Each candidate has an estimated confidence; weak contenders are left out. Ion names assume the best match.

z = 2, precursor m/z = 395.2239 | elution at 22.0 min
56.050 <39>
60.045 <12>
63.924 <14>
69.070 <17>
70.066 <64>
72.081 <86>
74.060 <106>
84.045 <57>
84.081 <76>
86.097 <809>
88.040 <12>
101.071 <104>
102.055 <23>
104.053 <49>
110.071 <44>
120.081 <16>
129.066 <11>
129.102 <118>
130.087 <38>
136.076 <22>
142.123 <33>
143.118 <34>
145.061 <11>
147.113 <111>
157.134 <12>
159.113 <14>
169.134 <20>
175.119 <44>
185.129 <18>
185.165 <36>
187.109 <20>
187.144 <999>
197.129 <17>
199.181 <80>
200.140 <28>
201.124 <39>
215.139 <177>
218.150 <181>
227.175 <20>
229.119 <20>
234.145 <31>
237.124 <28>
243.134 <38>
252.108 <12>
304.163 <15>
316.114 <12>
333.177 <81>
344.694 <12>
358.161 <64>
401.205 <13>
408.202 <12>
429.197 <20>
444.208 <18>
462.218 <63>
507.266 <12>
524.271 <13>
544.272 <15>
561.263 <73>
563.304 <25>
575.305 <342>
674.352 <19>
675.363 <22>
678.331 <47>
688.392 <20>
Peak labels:
147.113 y1 +K
218.150 y2 +A
333.177 y3 +D
462.218 y4 +E
575.305 y5 +I
688.392 y6 +I
344.694 y6++
215.139 b2 +TI
129.102 y1-H2O
130.087 y1-NH3
200.140 y2-H2O
201.124 y2-NH3
444.208 y4-H2O
197.129 b2-H2O
74.060 a1
187.144 a2
199.181 internal-II-CO
227.175 internal-II
243.134 internal-IE
316.114 internal-EDA
358.161 internal-IED
429.197 internal-IEDA
84.045 imm E-H2O
84.081 imm K-NH3
86.097 imm L/I
88.040 imm D
102.055 imm E
Assignment: TIIEDAK [firm, 99%]
PTMs: none | Formula: C34H60N8O13 | Monoisotopic mass: 788.4280 Da | Explained intensity: 77% | Cleavages seen: 6 of 6 | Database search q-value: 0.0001 | Source protein: MICOS complex subunit Mic60 (Immt, Q8CAQ8) | Residues: 306-312 | Protein's organism: Mus musculus | Observed mass: 788.433 Da | Residues whose order the peaks leave open: none

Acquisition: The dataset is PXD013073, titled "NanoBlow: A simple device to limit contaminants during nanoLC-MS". Sample origin: Mus musculus. Protease for the digest: trypsin. Note that the data were acquired on Q Exactive with HCD fragmentation.